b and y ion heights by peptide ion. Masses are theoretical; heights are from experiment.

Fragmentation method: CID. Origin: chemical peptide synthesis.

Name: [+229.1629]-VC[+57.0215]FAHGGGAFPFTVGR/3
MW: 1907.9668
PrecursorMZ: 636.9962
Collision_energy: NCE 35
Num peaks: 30
232.14 2 y_2
329.24 4 b_1
331.21 2 y_3
338.69 4 y_6++
412.23 2 y_7++
422.72 51 b_5++
432.26 4 y_4
451.23 36 b_6++
479.74 18 b_7++
489.27 17 b_2
508.25 67 b_8++
543.77 70 b_9++
579.32 6 y_5
601.81 28 y_12++
617.31 56 b_10++
676.38 100 y_6
707.37 89 b_4
739.37 3 b_12++
790.88 3 y_15++
823.45 33 y_7
839.42 1 b_14++
844.43 8 b_5
867.93 2 b_15++
894.48 9 y_8
951.50 13 y_9
1008.53 26 y_10
1065.55 62 y_11
1086.54 2 b_9
1202.61 2 y_12
1233.60 4 b_10

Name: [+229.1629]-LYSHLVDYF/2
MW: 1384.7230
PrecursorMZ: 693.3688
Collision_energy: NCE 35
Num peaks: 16
329.15 5 y_2
343.25 1 b_1
365.71 16 b_4++
422.25 23 b_5++
444.18 1 y_3
471.78 18 b_6++
506.32 2 b_2
529.30 100 b_7++
543.24 1 y_4
593.35 4 b_3
610.83 48 b_8++
656.33 2 y_5
730.41 11 b_4
843.49 11 b_5
942.56 9 b_6
1057.59 5 b_7

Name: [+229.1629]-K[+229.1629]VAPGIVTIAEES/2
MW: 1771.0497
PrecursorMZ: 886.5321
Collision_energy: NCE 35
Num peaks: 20
512.85 16 b_6++
548.26 3 y_5
562.38 32 b_7++
587.43 6 b_1
612.91 53 b_8++
649.30 1 y_6
669.45 39 b_9++
686.50 10 b_2
704.97 74 b_10++
757.53 30 b_3
769.49 65 b_11++
834.01 100 b_12++
911.61 3 b_5
1015.53 10 y_10
1024.69 14 b_6
1086.57 3 y_11
1123.76 19 b_7
1224.81 9 b_8
1337.89 6 b_9
1408.93 4 b_10

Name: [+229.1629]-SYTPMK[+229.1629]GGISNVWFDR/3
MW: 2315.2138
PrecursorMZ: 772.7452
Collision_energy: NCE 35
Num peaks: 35
290.15 1 y_2
317.20 6 b_1
437.21 2 y_3
462.22 2 y_7++
480.27 12 b_2
547.27 1 y_9++
575.79 1 y_10++
581.31 19 b_3
583.84 12 b_6++
612.35 8 b_7++
623.29 9 y_4
640.86 16 b_8++
678.37 3 b_4
697.40 18 b_9++
722.36 16 y_5
740.92 39 b_10++
754.41 22 y_11++
797.94 45 b_11++
809.41 5 b_5
819.93 4 y_12++
836.40 4 y_6
847.47 52 b_12++
868.46 48 y_13++
918.99 22 y_14++
923.44 11 y_7
940.51 19 b_13++
1000.52 18 y_15++
1014.04 4 b_14++
1036.52 4 y_8
1071.56 100 b_15++
1093.54 5 y_9
1150.56 15 y_10
1166.66 1 b_6
1393.79 1 b_9
1507.82 2 y_11

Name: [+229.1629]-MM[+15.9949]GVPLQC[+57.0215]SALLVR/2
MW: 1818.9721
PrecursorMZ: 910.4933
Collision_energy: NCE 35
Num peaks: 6
361.21 11 b_1
565.27 11 b_3
664.34 39 b_4
946.51 6 y_8
1156.65 100 y_10
1312.74 11 y_12

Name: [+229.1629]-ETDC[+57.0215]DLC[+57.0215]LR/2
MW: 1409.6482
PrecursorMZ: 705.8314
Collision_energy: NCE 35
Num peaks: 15
288.20 2 y_2
359.21 9 b_1
448.23 2 y_3
460.26 4 b_2
561.32 97 y_4
575.29 59 b_3
676.34 3 y_5
735.32 4 b_4
836.38 54 y_6
850.35 100 b_5
951.40 5 y_7
963.43 15 b_6
1052.45 13 y_8
1123.46 10 b_7
1236.54 7 b_8

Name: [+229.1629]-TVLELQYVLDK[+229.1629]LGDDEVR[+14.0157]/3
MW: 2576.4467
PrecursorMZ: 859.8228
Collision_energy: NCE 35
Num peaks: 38
288.20 25 y_2
331.22 7 b_1
417.25 24 y_3
430.29 11 b_2
532.27 41 y_4
543.37 13 b_3
587.84 69 y_8++
645.35 7 y_9++
647.30 5 y_5
672.41 37 b_4
701.89 7 y_10++
704.32 17 y_6
751.42 14 y_11++
785.50 18 b_5
817.41 19 y_7
832.96 17 y_12++
881.03 33 b_11++
896.99 5 y_13++
913.56 29 b_6
937.57 27 b_12++
953.53 24 y_14++
966.08 6 b_13++
1018.05 10 y_15++
1023.60 100 b_14++
1074.59 20 y_16++
1076.62 18 b_7
1081.11 82 b_15++
1124.13 10 y_17++
1145.63 94 b_16++
1174.66 28 y_8
1175.69 35 b_8
1195.17 13 b_17++
1288.77 7 b_9
1289.69 11 y_9
1402.77 7 y_10
1403.80 37 b_10
1501.84 3 y_11
1664.91 1 y_12

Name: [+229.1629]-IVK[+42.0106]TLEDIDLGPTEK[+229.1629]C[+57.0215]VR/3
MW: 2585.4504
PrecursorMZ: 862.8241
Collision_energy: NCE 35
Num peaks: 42
343.25 8 b_1
396.24 8 y_4++
434.22 1 y_3
442.32 6 b_2
460.76 2 y_5++
478.30 1 b_6++
559.81 5 y_7++
588.32 14 y_8++
612.43 10 b_3
644.87 100 y_9++
649.87 2 b_9++
702.38 5 y_10++
706.42 2 b_10++
713.48 8 b_4
734.93 2 b_11++
758.92 45 y_11++
783.45 3 b_12++
791.48 5 y_4
816.43 10 y_12++
826.56 14 b_5
833.98 6 b_13++
880.96 2 y_13++
898.50 1 b_14++
920.52 3 y_5
937.50 4 y_14++
955.60 8 b_6
988.02 11 y_15++
1021.57 3 y_6
1070.63 25 b_7
1073.07 10 y_16++
1118.62 8 y_7
1122.61 17 y_17++
1157.14 3 b_16++
1175.64 12 y_8
1183.71 5 b_8
1206.68 9 b_17++
1288.72 5 y_9
1298.74 23 b_9
1403.75 3 y_10
1411.82 2 b_10
1468.85 2 b_11
1516.84 1 y_11

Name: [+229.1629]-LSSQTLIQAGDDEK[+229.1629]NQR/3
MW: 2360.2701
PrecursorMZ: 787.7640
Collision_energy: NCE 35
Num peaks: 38
303.18 3 y_2
343.25 9 b_1
387.74 20 y_4++
417.22 4 y_3
430.29 11 b_2
452.26 76 y_5++
509.78 100 y_6++
517.32 10 b_3
567.29 5 y_7++
595.80 13 y_8++
631.32 14 y_9++
645.38 19 b_4
695.35 9 y_10++
746.42 54 b_5
751.89 24 y_11++
774.48 4 y_4
808.43 9 y_12++
858.96 9 y_13++
859.51 52 b_6
903.52 10 y_5
922.99 9 y_14++
966.50 18 y_15++
972.59 32 b_7
1010.02 59 y_16++
1018.55 15 y_6
1030.06 13 b_15++
1094.09 39 b_16++
1100.65 22 b_8
1133.57 3 y_7
1171.69 9 b_9
1190.60 20 y_8
1228.71 4 b_10
1261.63 19 y_9
1343.74 39 b_11
1389.69 5 y_10
1458.76 33 b_12
1502.78 3 y_11
1587.81 9 b_13

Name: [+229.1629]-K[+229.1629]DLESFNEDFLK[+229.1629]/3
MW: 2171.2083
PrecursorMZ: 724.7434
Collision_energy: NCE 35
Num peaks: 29
294.22 1 b_1++
351.73 32 b_2++
376.28 22 y_1
408.27 4 b_3++
472.79 21 b_4++
489.36 21 y_2
516.31 11 b_5++
571.31 7 y_7++
587.43 2 b_1
589.84 14 b_6++
636.43 41 y_3
646.87 41 b_7++
702.46 8 b_2
711.39 28 b_8++
751.46 21 y_4
768.90 100 b_9++
815.54 2 b_3
842.44 35 b_10++
880.50 11 y_5
898.98 18 b_11++
944.58 5 b_4
994.54 12 y_6
1031.61 2 b_5
1141.61 3 y_7
1178.68 2 b_6
1228.64 7 y_8
1292.73 1 b_7
1357.68 1 y_9
1470.77 5 y_10

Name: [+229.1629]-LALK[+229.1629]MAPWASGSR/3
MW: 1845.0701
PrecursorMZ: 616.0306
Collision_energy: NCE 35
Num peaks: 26
319.17 2 y_3
343.25 12 b_1
380.69 2 y_7++
406.20 5 y_4
414.29 9 b_2
442.82 28 b_4++
477.24 8 y_5
508.34 63 b_5++
527.38 8 b_3
543.86 100 b_6++
592.39 5 b_7++
660.36 12 y_10++
663.32 8 y_6
685.43 25 b_8++
716.90 12 y_11++
720.94 28 b_9++
752.42 51 y_12++
760.37 74 y_7
764.46 15 b_10++
792.97 11 b_11++
831.41 15 y_8
836.49 28 b_12++
884.63 2 b_4
962.45 9 y_9
1015.67 2 b_5
1086.71 5 b_6

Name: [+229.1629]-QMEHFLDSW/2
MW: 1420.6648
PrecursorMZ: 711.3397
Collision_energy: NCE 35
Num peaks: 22
205.10 2 y_1
292.13 9 y_2
358.23 2 b_1
378.19 41 b_4++
407.16 2 y_3
451.72 57 b_5++
489.27 3 b_2
508.27 39 b_6++
520.24 5 y_4
532.73 3 y_8++
565.78 77 b_7++
609.29 100 b_8++
618.31 33 b_3
667.31 12 y_5
755.37 30 b_4
804.37 6 y_6
902.44 20 b_5
933.41 1 y_7
1015.52 11 b_6
1064.45 1 y_8
1130.55 5 b_7
1217.58 1 b_8

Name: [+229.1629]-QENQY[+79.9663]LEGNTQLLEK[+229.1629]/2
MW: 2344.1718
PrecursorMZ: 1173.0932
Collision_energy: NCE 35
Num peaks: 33
358.23 16 b_1
376.28 50 y_1
487.27 37 b_2
505.32 44 y_2
601.31 30 b_3
618.40 56 y_3
687.40 1 y_10++
729.37 34 b_4
731.49 36 y_4
808.91 3 y_11++
859.55 18 y_5
872.94 2 y_12++
929.96 4 y_13++
960.59 31 y_6
972.40 30 b_5
994.48 2 y_14++
1074.64 14 y_7
1085.49 42 b_6
1131.66 100 y_8
1214.53 70 b_7
1260.70 37 y_9
1271.55 18 b_8
1373.78 28 y_10
1385.59 25 b_9
1486.64 4 b_10
1614.70 10 b_11
1616.81 19 y_11
1727.78 36 b_12
1744.87 6 y_12
1840.87 22 b_13
1858.91 20 y_13
1969.91 33 b_14
1987.96 9 y_14

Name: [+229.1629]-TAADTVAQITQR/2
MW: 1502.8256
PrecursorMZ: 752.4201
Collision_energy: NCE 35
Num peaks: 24
303.18 7 y_2
331.22 14 b_1
358.71 2 y_6++
402.26 14 b_2
404.23 5 y_3
473.29 12 b_3
516.28 2 y_9++
517.31 6 y_4
587.31 6 y_11++
588.32 89 b_4
645.37 10 y_5
689.37 16 b_5
716.40 18 y_6
788.44 20 b_6
815.47 10 y_7
859.47 16 b_7
916.52 100 y_8
987.53 26 b_8
1031.55 18 y_9
1100.61 16 b_9
1102.59 21 y_10
1173.62 26 y_11
1201.66 5 b_10
1329.72 7 b_11